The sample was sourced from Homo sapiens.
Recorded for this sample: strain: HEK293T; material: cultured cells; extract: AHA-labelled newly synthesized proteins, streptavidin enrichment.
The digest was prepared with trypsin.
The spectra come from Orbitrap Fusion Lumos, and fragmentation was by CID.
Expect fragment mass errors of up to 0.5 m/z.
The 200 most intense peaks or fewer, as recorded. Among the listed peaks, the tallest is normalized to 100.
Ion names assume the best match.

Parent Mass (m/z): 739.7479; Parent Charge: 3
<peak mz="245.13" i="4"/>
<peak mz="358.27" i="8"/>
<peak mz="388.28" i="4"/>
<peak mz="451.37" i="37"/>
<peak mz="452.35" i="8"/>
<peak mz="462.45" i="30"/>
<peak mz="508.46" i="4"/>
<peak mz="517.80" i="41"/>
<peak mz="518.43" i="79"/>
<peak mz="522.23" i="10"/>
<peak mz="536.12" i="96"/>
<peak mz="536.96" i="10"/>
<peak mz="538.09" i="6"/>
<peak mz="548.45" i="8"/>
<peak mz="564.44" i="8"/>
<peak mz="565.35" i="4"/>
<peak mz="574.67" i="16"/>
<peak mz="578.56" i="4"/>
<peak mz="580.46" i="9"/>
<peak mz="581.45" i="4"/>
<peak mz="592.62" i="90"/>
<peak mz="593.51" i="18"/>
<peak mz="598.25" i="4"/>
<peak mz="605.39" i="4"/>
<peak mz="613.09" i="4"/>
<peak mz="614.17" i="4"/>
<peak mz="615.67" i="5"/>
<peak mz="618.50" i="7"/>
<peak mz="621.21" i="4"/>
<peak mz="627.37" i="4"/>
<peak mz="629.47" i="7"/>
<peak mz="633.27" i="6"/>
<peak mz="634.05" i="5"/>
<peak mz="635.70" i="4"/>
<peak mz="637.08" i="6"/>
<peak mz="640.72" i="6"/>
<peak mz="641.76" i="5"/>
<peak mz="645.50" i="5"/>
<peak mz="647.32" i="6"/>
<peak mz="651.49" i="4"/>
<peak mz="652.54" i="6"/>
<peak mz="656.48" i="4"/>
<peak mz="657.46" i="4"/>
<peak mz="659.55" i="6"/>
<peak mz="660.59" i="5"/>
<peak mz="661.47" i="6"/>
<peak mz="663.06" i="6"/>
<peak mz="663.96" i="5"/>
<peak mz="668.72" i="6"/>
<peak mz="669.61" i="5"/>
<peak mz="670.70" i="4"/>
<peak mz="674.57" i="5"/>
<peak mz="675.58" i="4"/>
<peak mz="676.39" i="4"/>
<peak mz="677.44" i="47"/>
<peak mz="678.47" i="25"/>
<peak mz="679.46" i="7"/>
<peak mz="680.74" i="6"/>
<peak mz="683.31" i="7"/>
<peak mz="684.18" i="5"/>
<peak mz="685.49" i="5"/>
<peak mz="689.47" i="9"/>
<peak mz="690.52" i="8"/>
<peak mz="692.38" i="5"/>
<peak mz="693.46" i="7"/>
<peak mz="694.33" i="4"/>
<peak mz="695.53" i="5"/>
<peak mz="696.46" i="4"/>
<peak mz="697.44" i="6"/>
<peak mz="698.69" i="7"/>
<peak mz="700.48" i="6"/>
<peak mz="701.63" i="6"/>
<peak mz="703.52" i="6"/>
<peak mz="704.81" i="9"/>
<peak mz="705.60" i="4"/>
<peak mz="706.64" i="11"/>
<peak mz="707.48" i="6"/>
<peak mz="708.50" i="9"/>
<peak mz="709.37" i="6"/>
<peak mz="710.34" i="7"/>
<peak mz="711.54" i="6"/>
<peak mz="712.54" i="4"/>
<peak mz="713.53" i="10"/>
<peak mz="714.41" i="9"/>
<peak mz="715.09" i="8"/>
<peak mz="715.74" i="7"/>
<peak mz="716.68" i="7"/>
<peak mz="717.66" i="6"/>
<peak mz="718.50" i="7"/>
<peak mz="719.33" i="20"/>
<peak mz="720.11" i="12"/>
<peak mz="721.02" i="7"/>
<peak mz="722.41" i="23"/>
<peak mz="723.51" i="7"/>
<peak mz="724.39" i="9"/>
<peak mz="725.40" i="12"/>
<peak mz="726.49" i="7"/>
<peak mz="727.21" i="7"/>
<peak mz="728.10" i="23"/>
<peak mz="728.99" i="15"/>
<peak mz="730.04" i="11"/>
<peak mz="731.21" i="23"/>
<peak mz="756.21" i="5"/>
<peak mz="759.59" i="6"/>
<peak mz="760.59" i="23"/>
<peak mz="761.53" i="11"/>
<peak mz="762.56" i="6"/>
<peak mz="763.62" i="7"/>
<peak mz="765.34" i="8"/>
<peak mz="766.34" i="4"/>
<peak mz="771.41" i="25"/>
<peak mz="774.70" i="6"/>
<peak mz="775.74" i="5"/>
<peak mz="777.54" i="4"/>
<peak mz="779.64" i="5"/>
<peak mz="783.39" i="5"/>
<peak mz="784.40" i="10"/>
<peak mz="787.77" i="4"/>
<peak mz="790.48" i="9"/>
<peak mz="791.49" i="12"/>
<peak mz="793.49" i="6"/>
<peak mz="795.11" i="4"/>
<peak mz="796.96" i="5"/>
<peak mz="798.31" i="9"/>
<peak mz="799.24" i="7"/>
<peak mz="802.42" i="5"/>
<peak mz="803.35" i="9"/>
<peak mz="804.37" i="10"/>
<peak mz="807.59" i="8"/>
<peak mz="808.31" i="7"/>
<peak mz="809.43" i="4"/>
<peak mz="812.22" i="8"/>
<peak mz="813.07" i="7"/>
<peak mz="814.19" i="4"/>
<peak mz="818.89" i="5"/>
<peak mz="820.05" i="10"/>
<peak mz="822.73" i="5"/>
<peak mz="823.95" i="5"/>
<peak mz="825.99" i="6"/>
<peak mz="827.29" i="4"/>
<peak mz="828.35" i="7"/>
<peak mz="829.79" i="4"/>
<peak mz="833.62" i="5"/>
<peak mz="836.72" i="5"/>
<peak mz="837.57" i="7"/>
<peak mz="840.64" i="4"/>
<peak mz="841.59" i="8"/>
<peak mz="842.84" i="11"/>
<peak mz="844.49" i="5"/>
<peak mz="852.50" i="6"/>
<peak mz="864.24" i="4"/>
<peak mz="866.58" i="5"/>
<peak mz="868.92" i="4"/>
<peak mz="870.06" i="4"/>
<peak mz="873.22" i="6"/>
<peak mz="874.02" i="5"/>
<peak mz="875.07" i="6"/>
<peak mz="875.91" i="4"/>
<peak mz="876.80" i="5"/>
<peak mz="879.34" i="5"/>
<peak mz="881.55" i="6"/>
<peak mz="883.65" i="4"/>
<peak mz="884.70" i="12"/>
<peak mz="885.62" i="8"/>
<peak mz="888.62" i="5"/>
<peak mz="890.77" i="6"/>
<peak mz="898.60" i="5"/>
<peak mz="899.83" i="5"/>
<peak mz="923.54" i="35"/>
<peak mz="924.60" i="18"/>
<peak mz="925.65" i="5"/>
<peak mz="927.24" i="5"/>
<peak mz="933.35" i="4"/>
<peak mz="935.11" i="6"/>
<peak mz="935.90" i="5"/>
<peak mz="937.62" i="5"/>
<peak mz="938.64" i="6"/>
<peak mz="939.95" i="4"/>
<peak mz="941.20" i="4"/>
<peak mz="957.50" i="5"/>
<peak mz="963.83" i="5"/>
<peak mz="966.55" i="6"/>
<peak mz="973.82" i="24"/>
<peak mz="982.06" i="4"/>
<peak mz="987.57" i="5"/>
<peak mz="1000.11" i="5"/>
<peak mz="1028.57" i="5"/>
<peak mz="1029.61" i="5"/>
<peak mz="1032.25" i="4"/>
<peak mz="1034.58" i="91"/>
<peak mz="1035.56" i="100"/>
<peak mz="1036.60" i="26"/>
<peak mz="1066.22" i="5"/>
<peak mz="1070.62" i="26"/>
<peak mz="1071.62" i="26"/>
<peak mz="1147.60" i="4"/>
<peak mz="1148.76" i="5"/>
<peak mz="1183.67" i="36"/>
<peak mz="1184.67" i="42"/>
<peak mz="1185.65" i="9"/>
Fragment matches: y4 = 580.46; y5 = 677.44; y6 = 790.48; y7 = 937.62; y8 = 1034.58; y8²⁺ = 517.80; y9²⁺ = 574.67; b3 = 645.50; b4 = 760.59; b5 = 923.54; b5²⁺ = 462.45; b6 = 1070.62; b7 = 1183.67; b7²⁺ = 592.62; y4 M+1 = 581.45; y5 M+1 = 678.47; b4 M+1 = 761.53; b5 M+1 = 924.60
Best candidate: [+304.2071]-NLIDYFIPFLPLEYR
Conf.: very strong
Mods: a TMTpro tag on the N-terminus
Calculated mass: 2216.2206 Da
Matched intensity: 25%
Observed mass: 2216.222 Da
Order taken from the database: N1-I3, L12-R15